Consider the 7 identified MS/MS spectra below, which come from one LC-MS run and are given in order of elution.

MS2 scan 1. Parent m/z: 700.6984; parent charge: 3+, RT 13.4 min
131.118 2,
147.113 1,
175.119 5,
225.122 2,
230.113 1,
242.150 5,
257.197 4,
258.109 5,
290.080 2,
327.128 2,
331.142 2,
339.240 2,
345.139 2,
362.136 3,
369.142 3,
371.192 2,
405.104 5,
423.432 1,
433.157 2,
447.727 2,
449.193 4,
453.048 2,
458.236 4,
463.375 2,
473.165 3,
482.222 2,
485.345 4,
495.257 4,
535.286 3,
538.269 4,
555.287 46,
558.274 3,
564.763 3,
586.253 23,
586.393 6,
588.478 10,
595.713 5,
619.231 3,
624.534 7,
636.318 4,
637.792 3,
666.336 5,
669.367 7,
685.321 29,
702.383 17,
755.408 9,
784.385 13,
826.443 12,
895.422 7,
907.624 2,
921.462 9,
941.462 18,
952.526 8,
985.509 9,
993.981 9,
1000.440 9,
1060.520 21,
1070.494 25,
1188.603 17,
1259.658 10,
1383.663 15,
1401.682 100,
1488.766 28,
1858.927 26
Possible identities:
1. IQEQISAAAKEDDDTPLKK: secure, 99%
Calculated monoisotopic mass: 2099.0746 Da; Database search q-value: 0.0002; Protein match: P-type Ca(2+) transporter (CHLRE_05g242350v5, A0A2K3DSH1); Position in protein: 240-258; Protein's organism: Chlamydomonas reinhardtii
Ions assigned:
131.118 2 <?>,
147.113 1 <y1>,
175.119 5 <?>,
225.122 2 <b2-NH3>,
230.113 1 <internal SAA>,
242.150 5 <b2>,
257.197 4 <y2-H2O>,
258.109 5 <?>,
290.080 2 <?>,
327.128 2 <?>,
331.142 2 <?>,
339.240 2 <internal PLK>,
345.139 2 <?>,
362.136 3 <?>,
369.142 3 <?>,
371.192 2 <b3>,
405.104 5 <?>,
423.432 1 <?>,
433.157 2 <?>,
447.727 2 <?>,
449.193 4 <?>,
453.048 2 <?>,
458.236 4 <?>,
463.375 2 <?>,
473.165 3 <?>,
482.222 2 <b4-NH3>,
485.345 4 <y4>,
495.257 4 <?>,
535.286 3 <?>,
538.269 4 <?>,
555.287 46 <?>,
558.274 3 <?>,
564.763 3 <?>,
586.253 23 <?>,
586.393 6 <y5>,
588.478 10 <?>,
595.713 5 <?>,
619.231 3 <?>,
624.534 7 <?>,
636.318 4 <?>,
637.792 3 <?>,
666.336 5 <?>,
669.367 7 <?>,
685.321 29 <?>,
702.383 17 <?>,
755.408 9 <?>,
784.385 13 <?>,
826.443 12 <?>,
895.422 7 <?>,
907.624 2 <?>,
921.462 9 <y17-NH3^2+>,
941.462 18 <?>,
952.526 8 <?>,
985.509 9 <?>,
993.981 9 <?>,
1000.440 9 <?>,
1060.520 21 <y9>,
1070.494 25 <?>,
1188.603 17 <y10>,
1259.658 10 <y11>,
1383.663 15 <?>,
1401.682 100 <?>,
1488.766 28 <y14>,
1858.927 26 <y17>

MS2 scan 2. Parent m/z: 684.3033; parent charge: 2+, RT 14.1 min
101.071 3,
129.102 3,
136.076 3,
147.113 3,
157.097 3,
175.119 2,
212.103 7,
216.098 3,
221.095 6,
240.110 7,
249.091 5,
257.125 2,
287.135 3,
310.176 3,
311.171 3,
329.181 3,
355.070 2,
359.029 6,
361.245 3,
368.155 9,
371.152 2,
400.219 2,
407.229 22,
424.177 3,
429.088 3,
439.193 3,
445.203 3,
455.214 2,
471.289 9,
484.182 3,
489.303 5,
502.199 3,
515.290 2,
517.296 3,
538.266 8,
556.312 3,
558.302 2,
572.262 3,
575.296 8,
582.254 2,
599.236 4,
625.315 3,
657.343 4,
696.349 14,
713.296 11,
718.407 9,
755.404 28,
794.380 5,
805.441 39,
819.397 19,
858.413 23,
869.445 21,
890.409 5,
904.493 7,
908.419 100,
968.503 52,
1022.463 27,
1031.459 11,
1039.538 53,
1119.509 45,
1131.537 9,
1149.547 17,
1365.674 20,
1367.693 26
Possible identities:
1. M(ox)TPNPDGTMPYK: secure, 99%
Calculated monoisotopic mass: 1366.5897 Da; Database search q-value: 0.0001; Protein match: Mitochondrial substrate carrier protein (CHLRE_16g672650v5, A0A2K3CVN0); Position in protein: 212-223; Protein's organism: Chlamydomonas reinhardtii
Ions assigned:
101.071 3 <?>,
129.102 3 <y1-H2O>,
136.076 3 <immonium Y>,
147.113 3 <y1>,
157.097 3 <?>,
175.119 2 <?>,
212.103 7 <?>,
216.098 3 <?>,
221.095 6 <a2>,
240.110 7 <?>,
249.091 5 <b2>,
257.125 2 <?>,
287.135 3 <?>,
310.176 3 <y2>,
311.171 3 <?>,
329.181 3 <?>,
355.070 2 <?>,
359.029 6 <?>,
361.245 3 <?>,
368.155 9 <?>,
371.152 2 <?>,
400.219 2 <?>,
407.229 22 <y3>,
424.177 3 <?>,
429.088 3 <?>,
439.193 3 <?>,
445.203 3 <?>,
455.214 2 <?>,
471.289 9 <?>,
484.182 3 <?>,
489.303 5 <?>,
502.199 3 <internal PDGTM>,
515.290 2 <?>,
517.296 3 <?>,
538.266 8 <y4>,
556.312 3 <?>,
558.302 2 <?>,
572.262 3 <?>,
575.296 8 <?>,
582.254 2 <internal PNPDGT>,
599.236 4 <?>,
625.315 3 <?>,
657.343 4 <?>,
696.349 14 <?>,
713.296 11 <?>,
718.407 9 <?>,
755.404 28 <?>,
794.380 5 <?>,
805.441 39 <?>,
819.397 19 <?>,
858.413 23 <?>,
869.445 21 <?>,
890.409 5 <y8-H2O>,
904.493 7 <?>,
908.419 100 <y8>,
968.503 52 <?>,
1022.463 27 <y9>,
1031.459 11 <?>,
1039.538 53 <?>,
1119.509 45 <y10>,
1131.537 9 <?>,
1149.547 17 <?>,
1365.674 20 <?>,
1367.693 26 <?>
Likely interfering peptide: LSQAYSTQQLTK (2+, m/z 684.36): 329.181: b3, 361.245: y3, 400.219: b4, 489.303: y4, 718.407: y6, 805.441: y7, 968.503: y8, 1039.538: y9

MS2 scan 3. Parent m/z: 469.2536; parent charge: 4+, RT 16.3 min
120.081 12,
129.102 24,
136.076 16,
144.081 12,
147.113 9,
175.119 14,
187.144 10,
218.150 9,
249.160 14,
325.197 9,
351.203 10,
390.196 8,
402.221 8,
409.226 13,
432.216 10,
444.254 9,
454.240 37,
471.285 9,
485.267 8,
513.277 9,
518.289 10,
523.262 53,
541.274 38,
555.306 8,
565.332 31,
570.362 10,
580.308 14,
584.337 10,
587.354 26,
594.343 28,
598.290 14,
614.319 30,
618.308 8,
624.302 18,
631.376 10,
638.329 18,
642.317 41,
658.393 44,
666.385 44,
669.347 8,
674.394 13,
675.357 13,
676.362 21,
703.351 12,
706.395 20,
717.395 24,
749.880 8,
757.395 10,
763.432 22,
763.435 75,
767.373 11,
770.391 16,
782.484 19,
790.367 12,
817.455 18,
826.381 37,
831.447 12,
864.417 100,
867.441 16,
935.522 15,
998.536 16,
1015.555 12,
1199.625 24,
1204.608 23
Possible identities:
1. VHTVTHPGDLWLKGDAK: probable, 90%
Calculated monoisotopic mass: 1872.9846 Da; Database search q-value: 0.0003
Ions assigned:
120.081 12 <?>,
129.102 24 <y1-H2O>,
136.076 16 <?>,
144.081 12 <?>,
147.113 9 <y1>,
175.119 14 <?>,
187.144 10 <?>,
218.150 9 <y2>,
249.160 14 <?>,
325.197 9 <?>,
351.203 10 <?>,
390.196 8 <y4>,
402.221 8 <?>,
409.226 13 <y7^2+>,
432.216 10 <?>,
444.254 9 <?>,
454.240 37 <?>,
471.285 9 <?>,
485.267 8 <?>,
513.277 9 <?>,
518.289 10 <y5>,
523.262 53 <?>,
541.274 38 <?>,
555.306 8 <?>,
565.332 31 <?>,
570.362 10 <?>,
580.308 14 <?>,
584.337 10 <?>,
587.354 26 <?>,
594.343 28 <?>,
598.290 14 <?>,
614.319 30 <?>,
618.308 8 <?>,
624.302 18 <?>,
631.376 10 <y6>,
638.329 18 <?>,
642.317 41 <?>,
658.393 44 <?>,
666.385 44 <?>,
669.347 8 <?>,
674.394 13 <?>,
675.357 13 <b6>,
676.362 21 <?>,
703.351 12 <?>,
706.395 20 <?>,
717.395 24 <?>,
749.880 8 <?>,
757.395 10 <?>,
763.432 22 <?>,
763.435 75 <?>,
767.373 11 <?>,
770.391 16 <?>,
782.484 19 <?>,
790.367 12 <?>,
817.455 18 <y7>,
826.381 37 <?>,
831.447 12 <?>,
864.417 100 <?>,
867.441 16 <?>,
935.522 15 <?>,
998.536 16 <?>,
1015.555 12 <?>,
1199.625 24 <y11>,
1204.608 23 <?>

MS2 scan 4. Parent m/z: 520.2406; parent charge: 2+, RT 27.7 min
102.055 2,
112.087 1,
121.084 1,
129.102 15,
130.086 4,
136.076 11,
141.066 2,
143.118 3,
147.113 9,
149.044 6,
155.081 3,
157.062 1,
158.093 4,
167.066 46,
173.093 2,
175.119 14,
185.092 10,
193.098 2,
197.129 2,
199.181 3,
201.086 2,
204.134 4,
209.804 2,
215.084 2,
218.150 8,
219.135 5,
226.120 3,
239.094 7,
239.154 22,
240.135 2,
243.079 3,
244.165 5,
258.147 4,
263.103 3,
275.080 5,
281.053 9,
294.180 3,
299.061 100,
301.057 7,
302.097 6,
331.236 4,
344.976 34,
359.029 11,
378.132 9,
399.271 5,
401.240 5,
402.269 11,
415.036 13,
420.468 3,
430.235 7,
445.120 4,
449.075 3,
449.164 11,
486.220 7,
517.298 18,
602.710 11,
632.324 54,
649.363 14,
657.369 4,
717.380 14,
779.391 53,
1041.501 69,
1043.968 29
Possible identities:
1. EMFDDALAK: secure, 99%
Calculated monoisotopic mass: 1038.4692 Da; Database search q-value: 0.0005; Protein match: PDZ domain-containing protein (CHLRE_01g031100v5, A0A2K3E6S5); Position in protein: 205-213; Protein's organism: Chlamydomonas reinhardtii
Ions assigned:
102.055 2 <a1>,
112.087 1 <?>,
121.084 1 <?>,
129.102 15 <y1-H2O>,
130.086 4 <y1-NH3>,
136.076 11 <?>,
141.066 2 <?>,
143.118 3 <?>,
147.113 9 <y1>,
149.044 6 <?>,
155.081 3 <?>,
157.062 1 <?>,
158.093 4 <?>,
167.066 46 <?>,
173.093 2 <?>,
175.119 14 <?>,
185.092 10 <?>,
193.098 2 <?>,
197.129 2 <?>,
199.181 3 <?>,
201.086 2 <?>,
204.134 4 <?>,
209.804 2 <?>,
215.084 2 <?>,
218.150 8 <y2>,
219.135 5 <?>,
226.120 3 <?>,
239.094 7 <?>,
239.154 22 <?>,
240.135 2 <?>,
243.079 3 <b2-H2O>,
244.165 5 <?>,
258.147 4 <?>,
263.103 3 <?>,
275.080 5 <?>,
281.053 9 <?>,
294.180 3 <?>,
299.061 100 <?>,
301.057 7 <?>,
302.097 6 <internal DDA>,
331.236 4 <y3>,
344.976 34 <?>,
359.029 11 <?>,
378.132 9 <internal FDD>,
399.271 5 <?>,
401.240 5 <?>,
402.269 11 <y4>,
415.036 13 <?>,
420.468 3 <?>,
430.235 7 <?>,
445.120 4 <?>,
449.075 3 <?>,
449.164 11 <internal FDDA>,
486.220 7 <?>,
517.298 18 <y5>,
602.710 11 <?>,
632.324 54 <y6>,
649.363 14 <?>,
657.369 4 <?>,
717.380 14 <?>,
779.391 53 <y7>,
1041.501 69 <?>,
1043.968 29 <?>

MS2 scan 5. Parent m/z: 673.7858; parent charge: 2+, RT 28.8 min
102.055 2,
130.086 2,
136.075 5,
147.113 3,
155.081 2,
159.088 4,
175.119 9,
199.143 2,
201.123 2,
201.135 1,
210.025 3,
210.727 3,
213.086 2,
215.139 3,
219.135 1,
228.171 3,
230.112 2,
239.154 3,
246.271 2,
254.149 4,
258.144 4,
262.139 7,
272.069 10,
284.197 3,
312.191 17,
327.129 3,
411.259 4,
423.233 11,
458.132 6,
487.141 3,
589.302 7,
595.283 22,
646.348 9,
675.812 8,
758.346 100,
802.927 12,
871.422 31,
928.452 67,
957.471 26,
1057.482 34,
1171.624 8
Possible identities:
1. EC(cam)EGIYGDFTR: secure, 99%
Calculated monoisotopic mass: 1345.5609 Da; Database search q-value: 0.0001; Protein match: Glucose-6-phosphate isomerase (CHLRE_03g175400v5, A8IE23); Position in protein: 112-122; Protein's organism: Chlamydomonas reinhardtii
Ions assigned:
102.055 2 <a1>,
130.086 2 <?>,
136.075 5 <immonium Y>,
147.113 3 <?>,
155.081 2 <?>,
159.088 4 <?>,
175.119 9 <y1>,
199.143 2 <?>,
201.123 2 <?>,
201.135 1 <?>,
210.025 3 <?>,
210.727 3 <?>,
213.086 2 <?>,
215.139 3 <?>,
219.135 1 <?>,
228.171 3 <?>,
230.112 2 <?>,
239.154 3 <?>,
246.271 2 <?>,
254.149 4 <?>,
258.144 4 <?>,
262.139 7 <?>,
272.069 10 <b2-H2O>,
284.197 3 <?>,
312.191 17 <?>,
327.129 3 <?>,
411.259 4 <?>,
423.233 11 <y3>,
458.132 6 <b4-H2O>,
487.141 3 <?>,
589.302 7 <?>,
595.283 22 <y5>,
646.348 9 <?>,
675.812 8 <?>,
758.346 100 <y6>,
802.927 12 <?>,
871.422 31 <y7>,
928.452 67 <y8>,
957.471 26 <?>,
1057.482 34 <y9>,
1171.624 8 <?>

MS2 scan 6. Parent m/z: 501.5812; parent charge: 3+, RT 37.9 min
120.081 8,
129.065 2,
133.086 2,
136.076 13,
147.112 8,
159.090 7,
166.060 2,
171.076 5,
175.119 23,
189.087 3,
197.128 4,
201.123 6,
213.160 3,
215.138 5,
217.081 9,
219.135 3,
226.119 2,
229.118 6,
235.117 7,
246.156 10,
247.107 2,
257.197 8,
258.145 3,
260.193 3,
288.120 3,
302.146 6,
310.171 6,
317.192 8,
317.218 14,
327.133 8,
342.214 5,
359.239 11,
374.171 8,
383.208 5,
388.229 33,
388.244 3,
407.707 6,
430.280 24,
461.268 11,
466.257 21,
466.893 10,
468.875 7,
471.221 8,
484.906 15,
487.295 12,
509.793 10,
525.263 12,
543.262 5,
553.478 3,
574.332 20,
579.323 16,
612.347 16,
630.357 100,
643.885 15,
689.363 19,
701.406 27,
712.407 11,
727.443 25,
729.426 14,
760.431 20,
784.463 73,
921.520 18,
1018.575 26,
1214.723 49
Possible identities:
1. TIYYMAADSVAAAR: secure, 99%
Calculated monoisotopic mass: 1501.7235 Da; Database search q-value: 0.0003; Protein match: Heat shock protein 90C (HSP90C, Q66T67); Position in protein: 543-556; Protein's organism: Chlamydomonas reinhardtii
Ions assigned:
120.081 8 <?>,
129.065 2 <?>,
133.086 2 <?>,
136.076 13 <immonium Y>,
147.112 8 <?>,
159.090 7 <?>,
166.060 2 <?>,
171.076 5 <?>,
175.119 23 <y1>,
189.087 3 <?>,
197.128 4 <b2-H2O>,
201.123 6 <?>,
213.160 3 <?>,
215.138 5 <b2>,
217.081 9 <?>,
219.135 3 <?>,
226.119 2 <?>,
229.118 6 <?>,
235.117 7 <?>,
246.156 10 <y2>,
247.107 2 <?>,
257.197 8 <?>,
258.145 3 <?>,
260.193 3 <?>,
288.120 3 <?>,
302.146 6 <?>,
310.171 6 <?>,
317.192 8 <y3>,
317.218 14 <?>,
327.133 8 <?>,
342.214 5 <?>,
359.239 11 <?>,
374.171 8 <?>,
383.208 5 <?>,
388.229 33 <y4>,
388.244 3 <?>,
407.707 6 <y9-NH3^2+>,
430.280 24 <?>,
461.268 11 <?>,
466.257 21 <?>,
466.893 10 <?>,
468.875 7 <?>,
471.221 8 <?>,
484.906 15 <?>,
487.295 12 <y5>,
509.793 10 <?>,
525.263 12 <?>,
543.262 5 <?>,
553.478 3 <?>,
574.332 20 <y6>,
579.323 16 <?>,
612.347 16 <?>,
630.357 100 <?>,
643.885 15 <?>,
689.363 19 <y7>,
701.406 27 <?>,
712.407 11 <?>,
727.443 25 <?>,
729.426 14 <?>,
760.431 20 <?>,
784.463 73 <?>,
921.520 18 <?>,
1018.575 26 <?>,
1214.723 49 <?>

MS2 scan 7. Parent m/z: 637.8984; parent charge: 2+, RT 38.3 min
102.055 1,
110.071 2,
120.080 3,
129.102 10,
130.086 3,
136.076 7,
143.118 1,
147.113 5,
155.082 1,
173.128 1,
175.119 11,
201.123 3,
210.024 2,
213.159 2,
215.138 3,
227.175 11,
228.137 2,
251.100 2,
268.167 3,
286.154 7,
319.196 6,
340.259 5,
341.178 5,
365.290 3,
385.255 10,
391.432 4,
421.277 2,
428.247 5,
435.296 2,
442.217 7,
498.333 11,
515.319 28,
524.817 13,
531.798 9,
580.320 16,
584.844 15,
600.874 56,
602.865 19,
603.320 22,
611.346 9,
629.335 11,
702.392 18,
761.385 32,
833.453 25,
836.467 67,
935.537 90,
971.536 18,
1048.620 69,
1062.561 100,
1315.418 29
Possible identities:
1. LIIVSNHLPLR: secure, 99%
Calculated monoisotopic mass: 1273.7870 Da; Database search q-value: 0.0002; Protein match: Uncharacterized protein (CHLRE_06g278221v5, A0A2K3DP79); Position in protein: 52-62; Protein's organism: Chlamydomonas reinhardtii
Ions assigned:
102.055 1 <?>,
110.071 2 <immonium H>,
120.080 3 <?>,
129.102 10 <?>,
130.086 3 <?>,
136.076 7 <?>,
143.118 1 <?>,
147.113 5 <?>,
155.082 1 <?>,
173.128 1 <?>,
175.119 11 <y1>,
201.123 3 <?>,
210.024 2 <?>,
213.159 2 <?>,
215.138 3 <?>,
227.175 11 <b2>,
228.137 2 <?>,
251.100 2 <?>,
268.167 3 <?>,
286.154 7 <?>,
319.196 6 <?>,
340.259 5 <b3>,
341.178 5 <?>,
365.290 3 <?>,
385.255 10 <y3>,
391.432 4 <?>,
421.277 2 <?>,
428.247 5 <?>,
435.296 2 <?>,
442.217 7 <?>,
498.333 11 <y4>,
515.319 28 <?>,
524.817 13 <y9^2+>,
531.798 9 <?>,
580.320 16 <?>,
584.844 15 <?>,
600.874 56 <?>,
602.865 19 <?>,
603.320 22 <?>,
611.346 9 <?>,
629.335 11 <?>,
702.392 18 <?>,
761.385 32 <?>,
833.453 25 <?>,
836.467 67 <y7>,
935.537 90 <y8>,
971.536 18 <?>,
1048.620 69 <y9>,
1062.561 100 <?>,
1315.418 29 <?>

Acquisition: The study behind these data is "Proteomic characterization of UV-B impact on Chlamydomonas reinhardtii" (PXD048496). The sample was sourced from Chlamydomonas reinhardtii. The study examines how UV-B exposure changes the proteome of the green alga Chlamydomonas reinhardtii, with attention to photoprotection and light-harvesting complex proteins. Cells were exposed to UV-B or kept under a UV-B-blocking filter, both under dim white light, for 16 h, in three biological replicates each. Proteolysis: trypsin. Acquired on Q Exactive HF.